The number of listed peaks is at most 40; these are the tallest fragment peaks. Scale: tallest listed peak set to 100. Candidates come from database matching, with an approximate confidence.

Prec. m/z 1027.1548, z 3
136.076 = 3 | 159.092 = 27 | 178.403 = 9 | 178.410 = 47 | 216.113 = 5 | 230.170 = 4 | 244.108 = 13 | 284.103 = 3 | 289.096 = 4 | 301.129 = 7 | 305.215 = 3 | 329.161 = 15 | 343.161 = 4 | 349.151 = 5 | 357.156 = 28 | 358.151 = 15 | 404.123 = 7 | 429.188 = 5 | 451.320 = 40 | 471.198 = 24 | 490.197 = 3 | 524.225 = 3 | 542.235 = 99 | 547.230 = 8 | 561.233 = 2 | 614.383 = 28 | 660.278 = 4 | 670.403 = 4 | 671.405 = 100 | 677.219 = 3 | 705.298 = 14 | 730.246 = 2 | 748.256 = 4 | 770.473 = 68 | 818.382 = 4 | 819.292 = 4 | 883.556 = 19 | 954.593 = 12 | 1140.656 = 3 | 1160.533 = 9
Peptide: (ac)-AGWNAYIDNLM(ox)ADGTC(cam)QDAAIVGYK(tmtpro) - high, 99%
Formula: C128[13C]7H204N32[15N]2O44S2 | Precursor error: +1.2 ppm | Bond coverage: 13 of 24 | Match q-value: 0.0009 | Protein: Profilin-1 (PFN1, P07737) | Protein positions: 2-26 | Precursor neutral mass: 3078.443 Da | Residues the ladder does not order: A1-W3, D8-L10, M11-Q17, D18-A19
Labelled peaks: y1 at 451.320, y2 at 614.383, y3 at 671.405, y4 at 770.473, y5 at 883.556, y6 at 954.593, y8 at 1140.656, b3 at 357.156, b4 at 471.198, b5 at 542.235, b6 at 705.298, b7 at 818.382, b10 at 1160.533, b5-H2O at 524.225, a3 at 329.161, internal GW-CO at 216.113, internal GW at 244.108, internal C(cam)Q at 289.096, internal WN at 301.129, internal IDN at 343.161, internal NAY at 349.151, internal GWN at 358.151, internal C(cam)QD at 404.123, internal GWNA at 429.188, internal DNLM(ox) at 490.197, Imm-Y at 136.076, Imm-W at 159.092, intact tag at 305.215

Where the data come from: Species sampled: Homo sapiens. Sample details: strain: HCT116; material: cell lysate; extract: soluble fraction after 48-58 °C heat gradient; multiplexed treatments: water control, O-acetyl-ADP-ribose, ADP-ribose, nicotinamide, NAD, AMP (1 mM each). The sample was digested using trypsin. MS/MS on Orbitrap Fusion Lumos, fragmentation by HCD.